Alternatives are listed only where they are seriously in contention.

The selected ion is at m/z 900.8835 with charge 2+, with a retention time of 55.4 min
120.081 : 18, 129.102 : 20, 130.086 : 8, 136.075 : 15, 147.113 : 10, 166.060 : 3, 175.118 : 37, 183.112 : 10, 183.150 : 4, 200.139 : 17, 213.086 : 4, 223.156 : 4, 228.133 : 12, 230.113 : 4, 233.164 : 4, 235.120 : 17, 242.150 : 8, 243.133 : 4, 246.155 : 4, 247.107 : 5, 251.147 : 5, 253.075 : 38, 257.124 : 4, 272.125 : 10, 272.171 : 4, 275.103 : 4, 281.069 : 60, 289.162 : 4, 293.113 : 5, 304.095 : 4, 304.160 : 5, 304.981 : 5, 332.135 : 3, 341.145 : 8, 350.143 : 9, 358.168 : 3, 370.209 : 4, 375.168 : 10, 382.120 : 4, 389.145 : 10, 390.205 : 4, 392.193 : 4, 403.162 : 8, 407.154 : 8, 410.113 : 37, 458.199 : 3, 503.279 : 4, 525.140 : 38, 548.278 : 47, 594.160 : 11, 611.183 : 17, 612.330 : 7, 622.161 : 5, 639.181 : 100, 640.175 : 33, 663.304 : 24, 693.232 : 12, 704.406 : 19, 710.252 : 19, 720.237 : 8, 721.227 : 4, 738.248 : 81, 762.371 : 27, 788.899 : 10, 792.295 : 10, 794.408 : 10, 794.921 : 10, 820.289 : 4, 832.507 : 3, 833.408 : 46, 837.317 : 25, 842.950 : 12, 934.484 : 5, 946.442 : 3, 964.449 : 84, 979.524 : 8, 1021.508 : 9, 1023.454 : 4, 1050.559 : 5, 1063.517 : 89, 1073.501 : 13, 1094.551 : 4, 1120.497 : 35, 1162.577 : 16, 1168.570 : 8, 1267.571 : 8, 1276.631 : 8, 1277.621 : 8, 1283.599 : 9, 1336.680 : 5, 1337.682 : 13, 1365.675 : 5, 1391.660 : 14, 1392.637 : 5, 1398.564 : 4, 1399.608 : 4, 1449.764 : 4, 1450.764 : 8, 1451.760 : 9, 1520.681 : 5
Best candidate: C[+39.9949]HEDNVVMAVDSATNR
Estimated probability: 0.75
Other possibilities: none in contention
What each peak is: {"y1": 175.118, "a2": 253.075, "b2": 281.069, "y2": 289.162, "a3": 382.120, "y3": 390.205, "b3": 410.113, "b4": 525.140, "y5": 548.278, "a5": 611.183, "b5": 639.181, "y6": 663.304, "a6": 710.252, "b6-H2O": 720.237, "b6-NH3": 721.227, "b6": 738.248, "y7": 762.371, "b7-NH3": 820.289, "y8": 833.408, "b7": 837.317, "y9-H2O": 946.442, "y9": 964.449, "y10": 1063.517, "y11": 1162.577, "y12": 1276.631, "y13": 1391.660}

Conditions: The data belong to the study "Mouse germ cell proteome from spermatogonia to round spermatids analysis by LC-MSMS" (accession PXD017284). Species: Mus musculus. Sample conditions: material: male germ cells; time: round spermatids; fraction: fraction 1. Protein cleavage by trypsin. Acquired on Q Exactive HF with HCD.